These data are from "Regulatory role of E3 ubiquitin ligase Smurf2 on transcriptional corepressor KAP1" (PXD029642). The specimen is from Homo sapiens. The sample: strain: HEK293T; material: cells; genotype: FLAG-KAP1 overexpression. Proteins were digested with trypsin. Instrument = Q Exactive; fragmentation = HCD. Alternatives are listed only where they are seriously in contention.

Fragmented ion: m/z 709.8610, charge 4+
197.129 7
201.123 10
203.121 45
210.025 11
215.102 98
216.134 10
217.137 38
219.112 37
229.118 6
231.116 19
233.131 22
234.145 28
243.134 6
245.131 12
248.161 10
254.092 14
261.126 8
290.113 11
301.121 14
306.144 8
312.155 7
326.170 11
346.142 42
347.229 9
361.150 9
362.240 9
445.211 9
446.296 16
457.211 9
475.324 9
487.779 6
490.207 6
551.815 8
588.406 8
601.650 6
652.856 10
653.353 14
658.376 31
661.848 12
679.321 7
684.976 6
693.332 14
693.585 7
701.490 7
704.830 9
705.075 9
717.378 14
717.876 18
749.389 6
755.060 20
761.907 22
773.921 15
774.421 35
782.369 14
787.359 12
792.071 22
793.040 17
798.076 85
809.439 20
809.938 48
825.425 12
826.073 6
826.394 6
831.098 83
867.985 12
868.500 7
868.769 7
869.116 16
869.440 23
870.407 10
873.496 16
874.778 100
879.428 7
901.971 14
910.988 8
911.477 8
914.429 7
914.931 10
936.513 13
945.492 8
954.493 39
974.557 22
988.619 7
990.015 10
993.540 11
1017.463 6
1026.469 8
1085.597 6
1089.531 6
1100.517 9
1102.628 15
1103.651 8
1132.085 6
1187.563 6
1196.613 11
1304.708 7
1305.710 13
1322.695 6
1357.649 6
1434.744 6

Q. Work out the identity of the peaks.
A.
y2: 234.15
y3: 347.23
y4: 446.30
y6: 658.38
y8: 873.50
y9: 974.56
y9^2+: 487.78
y12: 1322.70
y12^2+: 661.85
y14^2+: 761.91
y16^2+: 867.99
y17^2+: 936.51
y18^2+: 993.54
y20^2+: 1132.09
y20^3+: 755.06
y21^2+: 1196.61
y21^3+: 798.08
y22^3+: 831.10
y23^3+: 874.78
b2: 215.10
b3: 346.14
b4: 445.21
y2-18: 216.13
b18-17^2+: 1017.46
b21-17^2+: 1187.56
internal-SL: 201.12
internal-VM-28: 203.12
internal-VE: 229.12
internal-VM: 231.12
internal-PDV: 312.16

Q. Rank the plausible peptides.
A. DVMVENYNHLVSLGYQTSKPDVLSK
Assignment confidence: 0.99

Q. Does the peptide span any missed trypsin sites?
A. It has none.

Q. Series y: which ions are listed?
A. y2, y3, y4, y6, y8, y9, y12, y14, y16, y17, y18, y20, y21, y22 and y23.

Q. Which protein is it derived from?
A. Zinc finger protein 614 (ZNF614, Q8N883), residues 35 to 59.

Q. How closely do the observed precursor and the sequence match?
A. The deviation from the calculated m/z of 709.8601 is +1.3 ppm.